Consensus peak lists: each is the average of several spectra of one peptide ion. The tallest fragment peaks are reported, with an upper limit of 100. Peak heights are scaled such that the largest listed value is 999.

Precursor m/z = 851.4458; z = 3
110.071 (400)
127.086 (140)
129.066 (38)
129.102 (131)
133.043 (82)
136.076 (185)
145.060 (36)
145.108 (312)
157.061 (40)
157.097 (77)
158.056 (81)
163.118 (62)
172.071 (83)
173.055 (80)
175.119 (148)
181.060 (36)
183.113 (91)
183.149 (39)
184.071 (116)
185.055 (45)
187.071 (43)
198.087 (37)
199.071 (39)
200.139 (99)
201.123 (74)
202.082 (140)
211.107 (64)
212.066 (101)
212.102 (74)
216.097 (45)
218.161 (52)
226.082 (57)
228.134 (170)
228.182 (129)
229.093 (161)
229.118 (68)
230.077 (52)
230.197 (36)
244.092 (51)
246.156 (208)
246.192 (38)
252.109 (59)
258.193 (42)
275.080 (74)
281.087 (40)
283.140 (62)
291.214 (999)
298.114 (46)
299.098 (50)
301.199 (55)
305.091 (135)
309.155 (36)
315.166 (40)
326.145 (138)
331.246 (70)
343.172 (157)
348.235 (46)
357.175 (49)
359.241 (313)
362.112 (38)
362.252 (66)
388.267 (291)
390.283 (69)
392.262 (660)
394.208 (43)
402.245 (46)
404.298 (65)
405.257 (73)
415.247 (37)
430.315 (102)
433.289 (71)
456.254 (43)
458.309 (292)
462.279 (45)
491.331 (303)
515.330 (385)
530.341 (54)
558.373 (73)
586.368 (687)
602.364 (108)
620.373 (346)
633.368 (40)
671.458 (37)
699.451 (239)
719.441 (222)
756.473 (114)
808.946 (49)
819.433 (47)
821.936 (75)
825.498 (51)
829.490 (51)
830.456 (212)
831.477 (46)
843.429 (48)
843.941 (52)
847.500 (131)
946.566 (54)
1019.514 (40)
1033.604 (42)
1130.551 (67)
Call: (itraq4)-TIVGALGSC(cam)NSSNNSVQVEVTK(itraq4)
Posterior probability: 0.99
PTMs: an iTRAQ 4-plex tag on the N-terminus, carbamidomethylation on C9 and an iTRAQ 4-plex tag on K22
Chemical formula: C100[13C]6H182N30[15N]2O38S
Calculated monoisotopic mass: 2551.3156 Da
Order not fixed by the main ion series: S8-N14
Ion assignments:
m/z 129.066: int. GA
m/z 129.102: int. VG-CO
m/z 133.043: immonium C(cam)
m/z 145.060: int. GS
m/z 145.108: cleaved tag
m/z 157.097: int. VG
m/z 183.113: int. VT-H2O
m/z 184.071: int. NS-H2O
m/z 200.139: int. VQ-CO
m/z 201.123: int. VT
m/z 202.082: int. NS
m/z 211.107: int. VE-H2O
m/z 218.161: a1
m/z 228.134: int. VQ
m/z 229.093: int. NN
m/z 229.118: int. VE
m/z 246.156: b1
m/z 275.080: int. C(cam)N
m/z 291.214: y1
m/z 305.091: int. GSC(cam)
m/z 315.166: int. SVQ
m/z 331.246: a2
m/z 357.175: int. QVE
m/z 359.241: b2
m/z 362.112: int. SC(cam)N
m/z 392.262: y2
m/z 415.247: y6-H2O++
m/z 430.315: a3
m/z 458.309: b3
m/z 491.331: y3
m/z 515.330: b4
m/z 558.373: a5
m/z 586.368: b5
m/z 602.364: y4-H2O
m/z 620.373: y4
m/z 671.458: a6
m/z 699.451: b6
m/z 719.441: y5
m/z 756.473: b7
m/z 825.498: b8-H2O
m/z 829.490: y6-H2O
m/z 847.500: y6
m/z 946.566: y7
m/z 1033.604: y8

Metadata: The specimen is from Plasmodium falciparum. Note that fragmentation was by HCD.